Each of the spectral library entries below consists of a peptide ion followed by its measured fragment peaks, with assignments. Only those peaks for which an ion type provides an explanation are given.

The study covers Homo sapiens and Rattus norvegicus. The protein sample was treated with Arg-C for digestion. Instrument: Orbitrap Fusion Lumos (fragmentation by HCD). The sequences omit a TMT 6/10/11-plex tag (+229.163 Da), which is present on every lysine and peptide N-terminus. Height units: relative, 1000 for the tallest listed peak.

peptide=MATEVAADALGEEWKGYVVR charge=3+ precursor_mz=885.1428
  159.093 : 83 W immonium
  175.118 : 334 y1
  230.170 : 1000 intact tag
  333.217 : 212 a1
  361.211 : 267 b1
  404.250 : 84 a2
  432.247 : 234 b2
  533.302 : 177 b3
  568.851 : 103 y7(2+)
  593.341 : 138 y5
  634.339 : 88 a4
  662.341 : 672 b4
  761.407 : 366 b5
  818.452 : 237 y12(2+)
  832.453 : 228 b6
  903.466 : 103 b7
  1018.515 : 409 b8
  1136.690 : 112 y7
  1451.767 : 143 y10
Assignment confidence: 99%

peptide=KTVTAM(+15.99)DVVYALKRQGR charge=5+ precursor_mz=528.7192
  136.075 : 94 Y immonium
  175.118 : 41 y1
  230.170 : 161 intact tag
  294.216 : 40 b1(2+)
  344.743 : 78 b2(2+)
  360.203 : 22 y3
  394.271 : 93 b3(2+)
  435.793 : 27 b4-H2O(2+)
  440.609 : 34 y9(3+)
  444.801 : 168 b4(2+)
  471.312 : 20 b5-H2O(2+)
  473.636 : 103 y10(3+)
  480.320 : 170 b5(2+)
  485.305 : 23 y6-NH3(2+)
  515.923 : 717 p-CH4SO(5+)
  516.122 : 1000 p-CH4SO(5+)+i
  516.323 : 609 p-CH4SO(5+)+2i
  520.836 : 44 y7-NH3(2+)
  525.314 : 23 p-NH3(5+)
  553.830 : 25 b6(2+)
  602.366 : 162 y8-NH3(2+)
  610.875 : 175 y8(2+)
  651.898 : 77 y9-NH3(2+)
  660.411 : 131 y9(2+)
  758.941 : 23 y11-NH3(2+)
  767.465 : 56 y11(2+)
Assignment confidence: 99%

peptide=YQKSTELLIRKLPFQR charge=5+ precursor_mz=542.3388
  112.087 : 68 R-NH3 immonium
  136.075 : 323 Y immonium
  175.119 : 493 y1
  230.170 : 1000 intact tag
  365.235 : 105 a1
  393.233 : 151 b1
  483.294 : 164 b4(2+)
  505.002 : 458 y10(3+)
  509.319 : 100 y6(2+)
  533.818 : 179 b5(2+)
  538.936 : 88 p-NH3(5+)
  547.304 : 403 y4
  635.401 : 340 y8-NH3(2+)
  654.881 : 358 b7(2+)
Assignment confidence: 99%

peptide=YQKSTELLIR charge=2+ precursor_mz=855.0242
  112.087 : 54 R-NH3 immonium
  158.091 : 78 y1-NH3
  175.118 : 763 y1
  230.170 : 1000 intact tag
  271.176 : 105 y2-NH3
  288.204 : 124 y2
  365.235 : 120 a1
  393.236 : 285 b1
  514.373 : 336 y4
  521.294 : 205 b2
  598.342 : 450 b6(2+)
  654.887 : 390 b7(2+)
  711.434 : 275 b8(2+)
  744.462 : 95 y6
  831.496 : 144 y7
  846.016 : 157 p-H2O(2+)
  846.511 : 479 p-NH3(2+)
  1188.750 : 151 y8
  1195.678 : 288 b6
  1308.740 : 135 b7
  1421.830 : 145 b8
  1534.941 : 150 b9
Assignment confidence: 99%

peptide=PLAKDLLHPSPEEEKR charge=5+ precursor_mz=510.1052
  110.071 : 814 H immonium
  157.096 : 102 int(PS-CO)
  175.118 : 275 y1
  185.092 : 108 int(PS)
  230.170 : 674 intact tag
  266.694 : 158 y2(2+)
  395.737 : 96 y4(2+)
  400.888 : 159 y8(3+)
  492.320 : 1000 b5(2+)
  515.352 : 125 y2-NH3
  548.862 : 448 b6(2+)
  552.304 : 322 y7(2+)
  600.829 : 744 y8(2+)
  605.405 : 693 b7(2+)
Assignment confidence: 99%